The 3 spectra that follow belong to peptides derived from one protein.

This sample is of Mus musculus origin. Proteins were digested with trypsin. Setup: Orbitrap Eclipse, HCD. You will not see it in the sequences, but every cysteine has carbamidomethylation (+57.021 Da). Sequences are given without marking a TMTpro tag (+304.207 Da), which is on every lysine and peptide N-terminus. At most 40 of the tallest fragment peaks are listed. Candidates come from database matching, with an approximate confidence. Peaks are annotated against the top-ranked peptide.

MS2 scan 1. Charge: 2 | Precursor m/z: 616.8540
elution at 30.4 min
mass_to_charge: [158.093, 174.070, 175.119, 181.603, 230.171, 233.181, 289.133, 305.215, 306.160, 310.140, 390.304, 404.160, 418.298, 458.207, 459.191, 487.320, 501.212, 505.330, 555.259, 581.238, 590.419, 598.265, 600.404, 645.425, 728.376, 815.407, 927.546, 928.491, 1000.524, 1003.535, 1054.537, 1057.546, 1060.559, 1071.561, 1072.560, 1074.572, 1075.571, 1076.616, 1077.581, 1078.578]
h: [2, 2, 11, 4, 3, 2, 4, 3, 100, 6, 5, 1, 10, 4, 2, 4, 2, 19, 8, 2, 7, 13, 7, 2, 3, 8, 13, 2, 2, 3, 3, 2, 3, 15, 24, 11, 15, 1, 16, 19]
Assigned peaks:
  175.119 y1 +R
  306.160 y2 +M
  728.376 y6
  815.407 y7 +S
  418.298 b1 +L
  505.330 b2 +S
  927.546 b6
  158.093 y1-17
  289.133 y2-17
  404.160 y3-17
  501.212 y4-17
  598.265 y5-17
  487.320 b2-18
  600.404 b3-18
  390.304 a1
  590.419 a3
  310.140 int. PPD
  305.215 whole tag
Best hit: LSLPPDMR
Probability: 0.95

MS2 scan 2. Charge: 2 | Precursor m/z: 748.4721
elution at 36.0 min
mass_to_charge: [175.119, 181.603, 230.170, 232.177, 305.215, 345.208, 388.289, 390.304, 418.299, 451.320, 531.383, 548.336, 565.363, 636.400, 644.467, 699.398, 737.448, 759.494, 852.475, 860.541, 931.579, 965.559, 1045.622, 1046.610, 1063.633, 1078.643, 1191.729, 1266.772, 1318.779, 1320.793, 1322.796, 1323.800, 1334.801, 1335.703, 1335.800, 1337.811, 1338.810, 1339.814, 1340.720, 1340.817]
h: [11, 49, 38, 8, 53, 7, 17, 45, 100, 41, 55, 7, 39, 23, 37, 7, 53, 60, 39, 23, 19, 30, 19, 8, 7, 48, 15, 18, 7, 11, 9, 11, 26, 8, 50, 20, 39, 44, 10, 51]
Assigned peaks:
  451.320 y1 +K
  565.363 y2 +N
  636.400 y3 +A
  737.448 y4 +T
  852.475 y5 +D
  965.559 y6 +L
  1078.643 y7 +L
  418.299 b1 +I
  531.383 b2 +L
  644.467 b3 +L
  759.494 b4 +D
  860.541 b5 +T
  931.579 b6 +A
  1045.622 b7 +N
  548.336 y2-17
  390.304 a1
  305.215 whole tag
Best hit: ILLDTANK
Probability: 0.99

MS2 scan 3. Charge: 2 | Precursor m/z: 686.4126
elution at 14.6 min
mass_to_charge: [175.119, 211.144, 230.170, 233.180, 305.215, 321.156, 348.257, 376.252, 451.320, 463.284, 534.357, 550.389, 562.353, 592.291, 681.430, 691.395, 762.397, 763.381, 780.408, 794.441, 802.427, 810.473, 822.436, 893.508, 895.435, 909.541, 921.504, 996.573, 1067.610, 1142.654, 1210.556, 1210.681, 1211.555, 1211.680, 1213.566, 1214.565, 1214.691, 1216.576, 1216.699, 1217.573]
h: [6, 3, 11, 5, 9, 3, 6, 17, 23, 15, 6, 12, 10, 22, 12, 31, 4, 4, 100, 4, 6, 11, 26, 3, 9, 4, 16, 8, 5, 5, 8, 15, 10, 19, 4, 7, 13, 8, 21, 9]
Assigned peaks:
  451.320 y1 +K
  550.389 y2 +V
  681.430 y3 +M
  810.473 y4 +E
  909.541 y5 +V
  996.573 y6 +S
  376.252 b1 +A
  463.284 b2 +S
  562.353 b3 +V
  691.395 b4 +E
  822.436 b5 +M
  921.504 b6 +V
  348.257 a1
  534.357 a3
  794.441 a5
  893.508 a6
  305.215 whole tag
Best hit: ASVEMVK
Probability: 0.99

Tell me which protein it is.
Asparagine synthetase [glutamine-hydrolyzing] (Asns, Q61024).

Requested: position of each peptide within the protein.
ILLDTANK (124-131), ASVEMVK (197-203), LSLPPDMR (430-437).

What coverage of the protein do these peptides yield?
4% of the protein: 23 of 561 residues.